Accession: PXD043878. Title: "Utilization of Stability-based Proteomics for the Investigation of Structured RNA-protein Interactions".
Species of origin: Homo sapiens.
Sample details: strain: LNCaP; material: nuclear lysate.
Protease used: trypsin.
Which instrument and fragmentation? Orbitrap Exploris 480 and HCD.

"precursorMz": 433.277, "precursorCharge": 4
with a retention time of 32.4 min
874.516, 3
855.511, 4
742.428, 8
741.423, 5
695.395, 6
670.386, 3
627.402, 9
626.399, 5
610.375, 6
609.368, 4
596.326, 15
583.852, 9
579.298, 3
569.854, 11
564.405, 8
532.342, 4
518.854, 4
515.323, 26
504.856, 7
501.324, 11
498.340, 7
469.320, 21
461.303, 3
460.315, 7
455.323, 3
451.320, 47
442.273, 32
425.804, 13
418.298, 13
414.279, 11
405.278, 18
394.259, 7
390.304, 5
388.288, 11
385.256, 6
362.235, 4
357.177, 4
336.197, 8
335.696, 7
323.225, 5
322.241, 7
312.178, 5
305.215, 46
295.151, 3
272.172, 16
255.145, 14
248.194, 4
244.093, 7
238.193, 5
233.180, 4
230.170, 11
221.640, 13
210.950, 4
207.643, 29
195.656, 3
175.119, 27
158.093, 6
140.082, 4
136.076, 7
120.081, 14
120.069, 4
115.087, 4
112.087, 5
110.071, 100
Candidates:
1) [TMTpro]-INVRIEHIK[TMTpro], firm, 99%
Mods: a TMTpro tag on the N-terminus and a TMTpro tag on K9; Chemical formula: C66[13C]14H138N18[15N]4O19; Explained intensity: 38%; Bond coverage: 6 of 8; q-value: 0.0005; Protein's organism: Homo sapiens; Neutral mass: 1729.079 Da; Stretches of unproven order: V3-R4, I5-E6
Fragment ions: [(451.320, "y1"), (564.405, "y2"), (418.298, "b1"), (532.342, "b2"), (394.259, "b4++"), (515.323, "b6++"), (583.852, "b7++"), (385.256, "b4-H2O++"), (390.304, "a1"), (110.071, "Imm-H"), (112.087, "Imm-R-NH3"), (305.215, "cleaved tag")]